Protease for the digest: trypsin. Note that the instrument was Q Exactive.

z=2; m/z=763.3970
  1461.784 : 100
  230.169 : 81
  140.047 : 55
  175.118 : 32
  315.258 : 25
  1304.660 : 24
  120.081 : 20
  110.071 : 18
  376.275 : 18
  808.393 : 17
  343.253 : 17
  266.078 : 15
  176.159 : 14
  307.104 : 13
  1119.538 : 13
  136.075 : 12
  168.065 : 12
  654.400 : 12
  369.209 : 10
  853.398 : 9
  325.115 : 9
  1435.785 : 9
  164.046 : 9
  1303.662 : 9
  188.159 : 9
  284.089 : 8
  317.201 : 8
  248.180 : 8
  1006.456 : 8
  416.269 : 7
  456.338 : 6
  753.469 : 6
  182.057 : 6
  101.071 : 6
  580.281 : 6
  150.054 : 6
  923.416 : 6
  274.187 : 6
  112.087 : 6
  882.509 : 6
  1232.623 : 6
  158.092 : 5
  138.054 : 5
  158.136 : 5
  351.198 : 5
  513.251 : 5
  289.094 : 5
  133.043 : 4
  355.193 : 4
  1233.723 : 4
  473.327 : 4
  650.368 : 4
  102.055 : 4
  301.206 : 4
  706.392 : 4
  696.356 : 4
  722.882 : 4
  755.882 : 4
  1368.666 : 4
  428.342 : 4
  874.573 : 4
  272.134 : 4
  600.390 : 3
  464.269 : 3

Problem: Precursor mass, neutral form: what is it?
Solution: Applying (m/z − 1.00728) × 2 yields 1524.779 Da.

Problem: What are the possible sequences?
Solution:
#1 (+229.16)-ILM(+15.99)DVEQYNR: 0.99

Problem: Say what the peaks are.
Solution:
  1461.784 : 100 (unassigned)
  230.169 : 81 (tag ion)
  140.047 : 55 (unassigned)
  175.118 : 32 (y1)
  315.258 : 25 (a1)
  1304.660 : 24 (unassigned)
  120.081 : 20 (unassigned)
  110.071 : 18 (unassigned)
  376.275 : 18 (unassigned)
  808.393 : 17 (y6)
  343.253 : 17 (b1)
  266.078 : 15 (unassigned)
  176.159 : 14 (unassigned)
  307.104 : 13 (unassigned)
  1119.538 : 13 (y9-CH4SO)
  136.075 : 12 (immonium Y)
  168.065 : 12 (unassigned)
  654.400 : 12 (b4-CH4SO)
  369.209 : 10 (unassigned)
  853.398 : 9 (unassigned)
  325.115 : 9 (unassigned)
  1435.785 : 9 (unassigned)
  164.046 : 9 (unassigned)
  1303.662 : 9 (unassigned)
  188.159 : 9 (unassigned)
  284.089 : 8 (unassigned)
  317.201 : 8 (unassigned)
  248.180 : 8 (unassigned)
  1006.456 : 8 (y8-CH4SO)
  416.269 : 7 (unassigned)
  456.338 : 6 (b2)
  753.469 : 6 (b5-CH4SO)
  182.057 : 6 (unassigned)
  101.071 : 6 (immonium Q)
  580.281 : 6 (y4)
  150.054 : 6 (unassigned)
  923.416 : 6 (y7)
  274.187 : 6 (unassigned)
  112.087 : 6 (immonium R-NH3)
  882.509 : 6 (b6-CH4SO)
  1232.623 : 6 (unassigned)
  158.092 : 5 (y1-NH3)
  138.054 : 5 (unassigned)
  158.136 : 5 (unassigned)
  351.198 : 5 (unassigned)
  513.251 : 5 (unassigned)
  289.094 : 5 (unassigned)
  133.043 : 4 (unassigned)
  355.193 : 4 (unassigned)
  1233.723 : 4 (unassigned)
  473.327 : 4 (unassigned)
  650.368 : 4 (unassigned)
  102.055 : 4 (immonium E)
  301.206 : 4 (unassigned)
  706.392 : 4 (unassigned)
  696.356 : 4 (unassigned)
  722.882 : 4 (unassigned)
  755.882 : 4 (unassigned)
  1368.666 : 4 (unassigned)
  428.342 : 4 (a2)
  874.573 : 4 (unassigned)
  272.134 : 4 (y2-NH3)
  600.390 : 3 (unassigned)
  464.269 : 3 (unassigned)

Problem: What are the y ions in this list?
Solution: y1, y4, y6 and y7.